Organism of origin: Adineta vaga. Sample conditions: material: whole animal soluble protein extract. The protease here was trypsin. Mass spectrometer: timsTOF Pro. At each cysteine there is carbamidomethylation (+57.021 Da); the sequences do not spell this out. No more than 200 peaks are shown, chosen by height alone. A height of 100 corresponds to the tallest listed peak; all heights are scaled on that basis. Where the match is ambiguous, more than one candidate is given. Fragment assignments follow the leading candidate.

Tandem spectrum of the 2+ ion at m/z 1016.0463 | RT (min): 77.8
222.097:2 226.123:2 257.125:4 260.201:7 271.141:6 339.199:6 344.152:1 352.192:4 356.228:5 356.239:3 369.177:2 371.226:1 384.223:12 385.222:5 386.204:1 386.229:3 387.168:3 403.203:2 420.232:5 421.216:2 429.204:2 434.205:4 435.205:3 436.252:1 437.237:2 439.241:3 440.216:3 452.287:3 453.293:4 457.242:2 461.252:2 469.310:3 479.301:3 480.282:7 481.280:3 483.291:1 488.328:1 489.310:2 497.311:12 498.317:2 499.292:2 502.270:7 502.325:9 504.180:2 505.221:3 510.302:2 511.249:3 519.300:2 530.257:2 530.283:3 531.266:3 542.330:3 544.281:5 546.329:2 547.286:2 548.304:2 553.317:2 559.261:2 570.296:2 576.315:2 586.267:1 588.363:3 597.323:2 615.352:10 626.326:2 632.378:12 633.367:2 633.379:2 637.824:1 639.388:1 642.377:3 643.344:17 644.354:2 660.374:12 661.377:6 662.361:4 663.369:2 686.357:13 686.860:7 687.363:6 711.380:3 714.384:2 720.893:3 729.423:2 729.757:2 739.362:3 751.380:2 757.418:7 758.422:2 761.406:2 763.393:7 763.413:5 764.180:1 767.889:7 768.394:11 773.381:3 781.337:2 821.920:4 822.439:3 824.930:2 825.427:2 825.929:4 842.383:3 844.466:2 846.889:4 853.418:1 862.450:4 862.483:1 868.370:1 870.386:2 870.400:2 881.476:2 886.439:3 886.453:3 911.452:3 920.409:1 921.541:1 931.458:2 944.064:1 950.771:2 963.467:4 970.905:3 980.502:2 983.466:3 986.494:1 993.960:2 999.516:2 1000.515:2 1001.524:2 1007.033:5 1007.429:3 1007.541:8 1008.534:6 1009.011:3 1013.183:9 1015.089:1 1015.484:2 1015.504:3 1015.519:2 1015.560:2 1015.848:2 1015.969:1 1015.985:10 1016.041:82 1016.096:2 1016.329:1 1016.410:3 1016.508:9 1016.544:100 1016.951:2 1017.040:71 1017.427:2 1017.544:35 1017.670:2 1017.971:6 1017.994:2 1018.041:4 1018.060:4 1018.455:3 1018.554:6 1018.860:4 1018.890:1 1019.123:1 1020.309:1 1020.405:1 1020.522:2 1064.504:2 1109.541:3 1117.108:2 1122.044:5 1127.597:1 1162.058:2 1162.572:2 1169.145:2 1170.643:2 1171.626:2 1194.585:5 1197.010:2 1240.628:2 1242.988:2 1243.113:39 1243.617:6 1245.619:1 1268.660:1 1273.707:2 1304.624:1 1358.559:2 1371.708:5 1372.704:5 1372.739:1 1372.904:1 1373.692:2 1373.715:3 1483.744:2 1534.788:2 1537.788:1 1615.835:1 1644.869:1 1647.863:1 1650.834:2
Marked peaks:
y(2)	260.201
y(4)	502.325
y(5)	662.361
y(6)	763.393
y(7)	862.483
y(8)	999.516
y(9)	1127.597
y(10)++	637.824
y(11)	1371.708
y(11)++	686.357
y(12)	1534.788
y(12)++	767.889
y(13)	1647.863
b(3)	271.141
b(4)	384.223
b(5)	497.311
b(6)	660.374
b(7)	757.418
b(11)	1268.660
b(14)++	821.920
b(15)++	886.439
y(3)-H2O	371.226
y(7)-H2O	844.466
b(5)-H2O	479.301
b(5)-NH3	480.282
b(6)-NH3	643.344
b(11)-NH3++	626.326
a(4)	356.228
a(5)	469.310
a(6)	632.378
precursor-H2O++	1007.033
precursor-NH3++	1007.541
precursor++	1016.041
VLLY internal	489.310
b(4) 13C	385.222
b(5)-NH3 13C	481.280
b(5) 13C	498.317
a(6) 13C	633.379
b(6) 13C	661.377
y(5) 13C	663.369
y(11)++ 13C	686.860
y(11)++ 13C2	687.363
b(7) 13C	758.422
y(12)++ 13C	768.394
y(8) 13C	1000.515
y(8) 13C2	1001.524
y(11) 13C	1372.704
ID: GNVLLYPFQHVTCLELK (0.99)
Mods: only the fixed ones
Formula: C94H147N23O25S
Precursor error: +6.0 ppm
Explained intensity: 33%
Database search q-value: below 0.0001
Stretches of unproven order: G1-V3, L16-K17